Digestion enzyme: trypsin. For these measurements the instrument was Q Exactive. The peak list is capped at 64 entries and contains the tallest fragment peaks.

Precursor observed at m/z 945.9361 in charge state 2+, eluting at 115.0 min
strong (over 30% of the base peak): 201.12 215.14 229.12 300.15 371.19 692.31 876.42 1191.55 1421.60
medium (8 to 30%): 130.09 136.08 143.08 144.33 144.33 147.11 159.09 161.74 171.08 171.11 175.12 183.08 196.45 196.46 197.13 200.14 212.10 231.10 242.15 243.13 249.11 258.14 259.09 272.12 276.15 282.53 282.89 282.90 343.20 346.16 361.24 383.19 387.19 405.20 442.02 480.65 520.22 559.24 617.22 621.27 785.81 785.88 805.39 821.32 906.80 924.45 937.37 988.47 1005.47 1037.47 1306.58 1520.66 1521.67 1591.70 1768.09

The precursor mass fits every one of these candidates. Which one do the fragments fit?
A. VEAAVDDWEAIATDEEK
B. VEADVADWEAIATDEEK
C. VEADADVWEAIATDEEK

A fits best. How many b and y ions match? 17 for A, 14 for B and 13 for C.

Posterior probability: 99%
Peak assignments:
  147.11 y1 +K
  276.15 y2 +E
  405.20 y3 +E
  520.22 y4 +D
  621.27 y5 +T
  692.31 y6 +A
  805.39 y7 +I
  876.42 y8 +A
  1005.47 y9 +E
  1191.55 y10 +W
  1306.58 y11 +D
  1421.60 y12 +D
  1520.66 y13 +V
  1591.70 y14 +A
  229.12 b2 +VE
  300.15 b3 +A
  371.19 b4 +A
  130.09 y1-NH3
  258.14 y2-H2O
  387.19 y3-H2O
  201.12 a2
  343.20 a4
  143.08 internal AA
  171.11 internal AV
  231.10 internal EE-CO
  242.15 internal AAV
  259.09 internal EE
  272.12 internal EAA
  159.09 imm(W)
  1521.67 y13 13C